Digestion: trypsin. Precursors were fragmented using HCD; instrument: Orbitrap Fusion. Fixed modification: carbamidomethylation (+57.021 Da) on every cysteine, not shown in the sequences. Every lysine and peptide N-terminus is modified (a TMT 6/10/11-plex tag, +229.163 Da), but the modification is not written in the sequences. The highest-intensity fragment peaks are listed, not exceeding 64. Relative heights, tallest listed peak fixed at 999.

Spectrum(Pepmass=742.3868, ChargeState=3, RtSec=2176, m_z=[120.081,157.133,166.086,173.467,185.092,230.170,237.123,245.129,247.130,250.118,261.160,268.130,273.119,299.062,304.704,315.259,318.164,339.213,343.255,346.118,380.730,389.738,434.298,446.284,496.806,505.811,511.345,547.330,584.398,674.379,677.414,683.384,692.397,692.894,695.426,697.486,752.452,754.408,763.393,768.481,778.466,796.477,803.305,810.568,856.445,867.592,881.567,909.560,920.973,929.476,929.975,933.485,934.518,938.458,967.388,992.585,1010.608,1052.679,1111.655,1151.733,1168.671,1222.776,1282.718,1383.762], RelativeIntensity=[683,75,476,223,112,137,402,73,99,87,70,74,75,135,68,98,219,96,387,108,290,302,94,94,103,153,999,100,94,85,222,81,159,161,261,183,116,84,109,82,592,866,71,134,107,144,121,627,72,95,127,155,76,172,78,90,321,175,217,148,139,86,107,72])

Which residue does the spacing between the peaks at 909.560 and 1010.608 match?
The step is 101.048; threonine (T) has residue mass 101.048 and matches it.

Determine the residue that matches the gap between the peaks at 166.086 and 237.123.
Between the peaks lies a gap of 71.037, matching alanine (A), for which the residue mass is 71.037.

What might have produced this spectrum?
LPAPSTITTGNTCANFLAF
Certainty: 99%

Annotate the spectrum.
imm. F (120.081), y(1) (166.086), internal-PS (185.092), cleaved tag (230.170), y(2) (237.123), internal-FL (261.160), internal-TGN (273.119), a(1) (315.259), b(1) (343.255), internal-CAN (346.118), b(3) (511.345), b(5)-18 (677.414), b(5) (695.426), a(6) (768.481), b(6)-18 (778.466), b(6) (796.477), a(7) (881.567), b(7) (909.560), b(8) (1010.608), b(9) (1111.655), b(10) (1168.671), b(11) (1282.718), b(12) (1383.762)

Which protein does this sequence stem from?
Uncharacterized protein (CHLRE_09g392867v5, A0A2K3DCH9), residues 2506 to 2524 (not unique: other genes encoding it, 1).

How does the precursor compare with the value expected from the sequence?
The mass error is -0.7 ppm, as the calculated m/z is 742.3873.

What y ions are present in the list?
y1 and y2.